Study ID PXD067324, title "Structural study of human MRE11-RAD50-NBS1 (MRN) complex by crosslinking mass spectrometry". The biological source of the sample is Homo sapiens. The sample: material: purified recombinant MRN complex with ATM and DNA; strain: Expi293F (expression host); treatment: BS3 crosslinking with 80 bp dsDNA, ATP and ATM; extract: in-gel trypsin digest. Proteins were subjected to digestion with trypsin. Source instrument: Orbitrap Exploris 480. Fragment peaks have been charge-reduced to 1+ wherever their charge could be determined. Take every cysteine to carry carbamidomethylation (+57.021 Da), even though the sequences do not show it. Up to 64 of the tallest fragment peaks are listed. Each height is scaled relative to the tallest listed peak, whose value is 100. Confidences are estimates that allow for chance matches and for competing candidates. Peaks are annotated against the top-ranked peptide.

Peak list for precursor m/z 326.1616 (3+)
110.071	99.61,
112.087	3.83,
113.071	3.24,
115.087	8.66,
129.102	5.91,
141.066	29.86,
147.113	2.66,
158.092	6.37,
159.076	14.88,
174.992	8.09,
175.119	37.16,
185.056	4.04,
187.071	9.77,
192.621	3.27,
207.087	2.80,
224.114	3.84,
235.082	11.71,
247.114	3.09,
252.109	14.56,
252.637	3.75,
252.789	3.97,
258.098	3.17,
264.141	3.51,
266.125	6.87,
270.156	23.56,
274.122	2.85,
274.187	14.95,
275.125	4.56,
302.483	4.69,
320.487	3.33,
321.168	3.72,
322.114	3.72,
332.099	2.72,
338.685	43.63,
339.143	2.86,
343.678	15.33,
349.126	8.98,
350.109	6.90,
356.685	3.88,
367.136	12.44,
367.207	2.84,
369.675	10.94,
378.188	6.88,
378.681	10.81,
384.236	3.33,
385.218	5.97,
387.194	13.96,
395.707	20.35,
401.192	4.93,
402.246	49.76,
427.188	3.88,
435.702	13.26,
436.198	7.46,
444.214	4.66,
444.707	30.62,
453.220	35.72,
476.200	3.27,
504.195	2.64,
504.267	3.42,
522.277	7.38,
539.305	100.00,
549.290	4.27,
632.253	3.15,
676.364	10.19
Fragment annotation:
ion	m/z
y1	175.12
y2	274.19
y3	402.25
y4	539.31
y4++	270.16
y5	676.36
y5++	338.69
y6++	395.71
y6+++	264.14
y7++	453.22
y7+++	302.48
b2	187.07
y1-NH3	158.09
y3-H2O	384.24
y3-NH3	385.22
y4-NH3	522.28
y6-NH3++	387.19
y7-H2O++	444.21
y7-NH3++	444.71
a2	159.08
precursor-NH3+++	320.49
int. NH-CO	224.11
int. NH	252.11
int. HQ	266.13
int. HH	275.13
int. DNH	367.14
int. DNHH	504.20
imm(H)	110.07
imm(R-NH3)	112.09
Call: ADNHHQVR
Confidence in the match: 0.99
Modified residues: none | Molecular formula: C39H61N17O13 | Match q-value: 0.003 | Taxon: Homo sapiens | Specificity: one end was not made by the enzyme | Order not shown by the fragments: none